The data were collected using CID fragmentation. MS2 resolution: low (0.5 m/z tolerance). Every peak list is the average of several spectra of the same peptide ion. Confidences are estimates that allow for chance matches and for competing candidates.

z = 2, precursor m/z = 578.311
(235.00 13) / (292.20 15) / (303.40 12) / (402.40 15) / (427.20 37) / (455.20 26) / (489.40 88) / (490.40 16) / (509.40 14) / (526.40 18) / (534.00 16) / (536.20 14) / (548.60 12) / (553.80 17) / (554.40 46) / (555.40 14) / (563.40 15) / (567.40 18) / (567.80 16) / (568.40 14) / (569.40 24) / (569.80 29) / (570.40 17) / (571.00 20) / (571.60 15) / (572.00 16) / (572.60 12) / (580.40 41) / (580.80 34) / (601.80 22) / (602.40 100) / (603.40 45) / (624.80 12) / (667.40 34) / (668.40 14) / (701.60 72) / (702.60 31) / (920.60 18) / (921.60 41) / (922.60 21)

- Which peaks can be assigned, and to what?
  235.00	b2
292.20	b3
303.40	y2
402.40	y3
455.20	b4
489.40	y4
490.40	y4 M+1
536.20	b5-H2O
554.40	b5
555.40	b5 M+1
569.40	prec-H2O^2
602.40	y5
603.40	y5 M+1
667.40	b6
668.40	b6 M+1
701.60	y6
702.60	y6 M+1
921.60	y8
922.60	y8 M+1

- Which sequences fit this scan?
  YAGYVISVQR (99%)

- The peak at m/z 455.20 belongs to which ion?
  For m/z 455.20, the assignment is b4: the first 4 residues (YAGY), charge 1+.

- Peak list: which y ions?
  y2, y3, y4, y5, y6 and y8.

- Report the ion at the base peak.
  m/z 602.40 corresponds to y5, i.e. the last 5 residues (ISVQR), charge 1+.

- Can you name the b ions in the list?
  b2, b3, b4, b5 and b6.